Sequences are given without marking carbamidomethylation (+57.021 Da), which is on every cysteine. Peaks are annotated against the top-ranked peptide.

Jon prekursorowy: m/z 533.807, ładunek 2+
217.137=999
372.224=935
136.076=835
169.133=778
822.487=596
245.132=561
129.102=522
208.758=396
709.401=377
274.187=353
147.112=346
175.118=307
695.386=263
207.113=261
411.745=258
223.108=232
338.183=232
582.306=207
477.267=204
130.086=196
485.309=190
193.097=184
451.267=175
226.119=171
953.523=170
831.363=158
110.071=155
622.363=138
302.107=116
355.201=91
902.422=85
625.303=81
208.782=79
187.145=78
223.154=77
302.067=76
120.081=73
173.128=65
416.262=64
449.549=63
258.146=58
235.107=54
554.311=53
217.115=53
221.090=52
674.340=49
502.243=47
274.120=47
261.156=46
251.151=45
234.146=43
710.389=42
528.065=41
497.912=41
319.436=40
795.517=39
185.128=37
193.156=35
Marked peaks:
110.071  Imm-H
129.102  y1-H2O
130.086  y1-NH3
147.112  y1
217.137  a2
223.154  internal-HL-CO
226.119  internal-PQ
245.132  b2
251.151  internal-HL
258.146  y2-NH3
338.183  internal-LSH
355.201  y6 2+
372.224  y3
411.745  y7 2+
451.267  internal-LSHL
477.267  y8 2+
485.309  y4
554.311  a5
582.306  b5
622.363  y5
695.386  b6
709.401  y6
822.487  y7
953.523  y8
Shortlist:
1. LMLSHLPQK - very high, 99%
PTMs: none; Formula: C48H83N13O12S; Share of listed intensity explained: 59%; Cleavages seen: 7 of 8; Source protein: Metallo-beta-lactamase domain-containing protein (BSQ49_03255, A0A3Q8C910); Protein positions: 207-215; Precursor neutral mass: 1065.599 Da

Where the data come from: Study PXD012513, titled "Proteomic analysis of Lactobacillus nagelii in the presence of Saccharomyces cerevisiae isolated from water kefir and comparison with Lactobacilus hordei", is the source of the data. Sample conditions: organism: Liquorilactobacillus hordei; strain: TMW 1.1822; material: whole culture cells; treatment: none (single culture); time: 10 hour; medium: water kefir medium. enzyme=trypsin. MS2 spectra: HCD, acquired on Q Exactive HF.